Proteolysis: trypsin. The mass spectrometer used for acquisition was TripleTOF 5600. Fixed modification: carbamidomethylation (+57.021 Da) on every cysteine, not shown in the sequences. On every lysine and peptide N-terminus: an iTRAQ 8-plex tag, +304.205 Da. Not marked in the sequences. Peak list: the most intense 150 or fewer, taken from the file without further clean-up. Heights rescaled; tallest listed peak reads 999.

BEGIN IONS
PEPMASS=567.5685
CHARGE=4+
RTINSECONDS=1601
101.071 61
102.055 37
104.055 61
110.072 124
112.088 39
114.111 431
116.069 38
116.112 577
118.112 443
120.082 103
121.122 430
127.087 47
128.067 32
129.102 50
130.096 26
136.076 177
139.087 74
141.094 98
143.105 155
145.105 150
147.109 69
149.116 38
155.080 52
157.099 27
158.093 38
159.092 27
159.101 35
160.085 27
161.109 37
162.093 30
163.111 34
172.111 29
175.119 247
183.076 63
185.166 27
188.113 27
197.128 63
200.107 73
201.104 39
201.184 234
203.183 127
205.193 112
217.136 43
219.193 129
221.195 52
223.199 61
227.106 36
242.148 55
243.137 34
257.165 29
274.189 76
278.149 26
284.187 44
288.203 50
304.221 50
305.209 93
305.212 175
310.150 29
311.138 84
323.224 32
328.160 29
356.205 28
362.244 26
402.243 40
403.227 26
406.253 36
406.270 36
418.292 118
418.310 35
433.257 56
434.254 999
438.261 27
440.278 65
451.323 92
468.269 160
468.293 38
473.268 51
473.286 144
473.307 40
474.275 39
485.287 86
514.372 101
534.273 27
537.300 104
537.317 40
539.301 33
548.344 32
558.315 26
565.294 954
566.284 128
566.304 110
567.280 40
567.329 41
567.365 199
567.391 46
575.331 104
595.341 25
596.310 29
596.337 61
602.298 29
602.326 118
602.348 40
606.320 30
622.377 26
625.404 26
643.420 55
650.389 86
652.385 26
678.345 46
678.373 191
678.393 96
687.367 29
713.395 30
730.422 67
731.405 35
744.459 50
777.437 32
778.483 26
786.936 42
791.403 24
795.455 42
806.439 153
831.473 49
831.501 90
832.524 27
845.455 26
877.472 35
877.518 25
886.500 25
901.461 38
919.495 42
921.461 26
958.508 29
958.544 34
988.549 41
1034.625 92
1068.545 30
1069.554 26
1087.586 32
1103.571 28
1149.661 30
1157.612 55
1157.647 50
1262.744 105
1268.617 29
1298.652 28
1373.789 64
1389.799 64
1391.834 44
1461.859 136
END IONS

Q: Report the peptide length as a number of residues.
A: The peptide has 14 residues.

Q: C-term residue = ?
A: R, that is, arginine.

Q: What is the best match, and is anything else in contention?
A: EMLQAQLDKEAQVR
ID confidence: almost certain

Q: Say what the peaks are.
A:
- 101.071: Imm-Q
- 102.055: Imm-E
- 104.055: Imm-M
- 112.088: Imm-R-NH3
- 114.111: reporter ion
- 116.112: reporter ion
- 118.112: reporter ion
- 121.122: reporter ion
- 158.093: y1-NH3
- 175.119: y1
- 242.148: int. LQ
- 257.165: y2-NH3
- 274.189: y2
- 305.212: whole tag
- 328.160: int. QAQ
- 402.243: y3
- 406.253: a1
- 434.254: b1
- 473.286: y4
- 537.300: a2
- 565.294: b2
- 575.331: y7^2
- 602.326: y5
- 650.389: a3
- 678.373: b3
- 786.936: y11-NH3^2
- 795.455: y11^2
- 806.439: b4
- 877.472: b5
- 988.549: b12-H2O^2
- 1034.625: y6
- 1149.661: y7
- 1262.744: y8
- 1373.789: y9-NH3
- 1461.859: y10

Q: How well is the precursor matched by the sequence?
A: Expected m/z 567.5714; deviation -5.1 ppm.

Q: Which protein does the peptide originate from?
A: TOG domain-containing protein (GCN1, A0ABI7ZU50), residues 876 to 889.

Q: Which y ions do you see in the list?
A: y1, y2, y3, y4, y5, y6, y7, y8, y10 and y11.